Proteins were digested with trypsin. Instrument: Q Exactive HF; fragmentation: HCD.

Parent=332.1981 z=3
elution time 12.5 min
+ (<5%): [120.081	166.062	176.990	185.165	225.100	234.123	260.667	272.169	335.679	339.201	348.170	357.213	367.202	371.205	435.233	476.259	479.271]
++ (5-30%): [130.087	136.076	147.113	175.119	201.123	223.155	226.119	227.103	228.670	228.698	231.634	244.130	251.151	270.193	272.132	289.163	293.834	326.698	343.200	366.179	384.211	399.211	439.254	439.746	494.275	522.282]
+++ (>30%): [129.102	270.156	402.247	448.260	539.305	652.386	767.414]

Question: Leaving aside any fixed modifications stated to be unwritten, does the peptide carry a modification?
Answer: Negative.

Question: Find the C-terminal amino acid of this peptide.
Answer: It is arginine (R).

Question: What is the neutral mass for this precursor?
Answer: 993.572 Da, obtained as 3 × (m/z − 1.00728).

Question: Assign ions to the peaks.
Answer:
175.119: y1
289.163: y2
402.247: y3
539.305: y4
270.156: y4++
652.386: y5
326.698: y5++
767.414: y6
384.211: y6++
448.260: y7++
343.200: b3
272.132: y2-NH3
522.282: y4-NH3
439.746: y7-NH3++
439.254: b4-NH3
223.155: int IH-CO
244.130: int KD
251.151: int IH
357.213: int KDI
366.179: int DIH
494.275: int KDIH

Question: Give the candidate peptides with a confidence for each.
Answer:
* VKDIHLNR (very strong)

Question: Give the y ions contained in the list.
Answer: y1, y2, y3, y4, y5, y6 and y7.

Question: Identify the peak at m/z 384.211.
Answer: The annotation at m/z 384.211 is y6++, which stands for the last 6 residues (DIHLNR), charge 2+.

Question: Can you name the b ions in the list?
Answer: b3.

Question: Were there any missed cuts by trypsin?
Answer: 1 missed: after K2.